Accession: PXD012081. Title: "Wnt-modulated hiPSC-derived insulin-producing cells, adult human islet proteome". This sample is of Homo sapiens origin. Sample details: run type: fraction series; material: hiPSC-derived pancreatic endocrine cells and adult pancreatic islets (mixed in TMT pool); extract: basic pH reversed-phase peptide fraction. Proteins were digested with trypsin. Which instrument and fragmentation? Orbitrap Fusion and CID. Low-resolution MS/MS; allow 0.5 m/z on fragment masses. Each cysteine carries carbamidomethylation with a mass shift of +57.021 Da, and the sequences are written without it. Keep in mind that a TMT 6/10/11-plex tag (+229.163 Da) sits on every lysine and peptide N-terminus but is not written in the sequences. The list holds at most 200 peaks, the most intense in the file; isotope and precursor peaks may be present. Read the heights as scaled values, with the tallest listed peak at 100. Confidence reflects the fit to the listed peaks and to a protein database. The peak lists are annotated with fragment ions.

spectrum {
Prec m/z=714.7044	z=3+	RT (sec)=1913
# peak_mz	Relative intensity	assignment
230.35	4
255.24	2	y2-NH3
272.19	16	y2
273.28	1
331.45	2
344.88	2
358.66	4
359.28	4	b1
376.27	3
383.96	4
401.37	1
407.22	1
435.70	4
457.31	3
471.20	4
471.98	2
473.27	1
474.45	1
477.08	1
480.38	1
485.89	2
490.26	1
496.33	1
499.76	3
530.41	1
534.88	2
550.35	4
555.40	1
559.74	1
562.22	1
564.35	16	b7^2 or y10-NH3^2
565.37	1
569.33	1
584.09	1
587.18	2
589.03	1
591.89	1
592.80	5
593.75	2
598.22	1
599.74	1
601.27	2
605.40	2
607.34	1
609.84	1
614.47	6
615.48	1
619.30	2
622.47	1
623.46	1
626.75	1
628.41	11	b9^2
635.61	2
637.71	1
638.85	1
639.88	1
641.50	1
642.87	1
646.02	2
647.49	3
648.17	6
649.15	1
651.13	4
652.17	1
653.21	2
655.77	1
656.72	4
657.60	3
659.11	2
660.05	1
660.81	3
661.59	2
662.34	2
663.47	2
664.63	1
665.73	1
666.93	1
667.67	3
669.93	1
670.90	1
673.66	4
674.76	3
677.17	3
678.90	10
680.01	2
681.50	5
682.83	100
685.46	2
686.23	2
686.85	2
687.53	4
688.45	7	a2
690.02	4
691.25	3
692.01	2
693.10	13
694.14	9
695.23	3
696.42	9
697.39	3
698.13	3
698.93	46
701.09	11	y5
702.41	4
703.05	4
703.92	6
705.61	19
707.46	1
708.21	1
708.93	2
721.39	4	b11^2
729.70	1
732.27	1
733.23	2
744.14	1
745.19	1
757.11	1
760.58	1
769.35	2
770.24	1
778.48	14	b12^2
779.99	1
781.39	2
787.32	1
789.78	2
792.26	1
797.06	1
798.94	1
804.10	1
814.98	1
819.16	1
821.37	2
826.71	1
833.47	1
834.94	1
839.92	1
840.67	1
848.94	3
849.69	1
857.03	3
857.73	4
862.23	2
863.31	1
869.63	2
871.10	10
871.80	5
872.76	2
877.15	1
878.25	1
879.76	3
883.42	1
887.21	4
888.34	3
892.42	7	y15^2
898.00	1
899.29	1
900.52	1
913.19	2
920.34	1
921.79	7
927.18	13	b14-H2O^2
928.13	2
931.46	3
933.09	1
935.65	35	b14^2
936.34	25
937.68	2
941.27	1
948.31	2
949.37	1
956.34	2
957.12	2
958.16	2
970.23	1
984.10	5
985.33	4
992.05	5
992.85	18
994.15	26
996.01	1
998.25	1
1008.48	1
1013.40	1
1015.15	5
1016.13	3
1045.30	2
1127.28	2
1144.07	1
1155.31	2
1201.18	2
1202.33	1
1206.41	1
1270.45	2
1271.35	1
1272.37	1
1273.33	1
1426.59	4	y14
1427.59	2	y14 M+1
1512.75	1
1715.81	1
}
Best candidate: EKPGAGEGAGENWEPR
Probability: 0.99
Formula: C87[13C]8H146N24[15N]2O30
Monoisotopic mass: 2141.0907 Da
Share of listed intensity explained: 19%
Source protein: Chondroitin sulfate synthase 2 (CHPF, Q8IZ52)
Residues: 72-87
Taxon: Homo sapiens
Precursor neutral mass: 2141.091 Da
Stretches of unproven order: P3-A9, G10-E11, W13-E14, P15-R16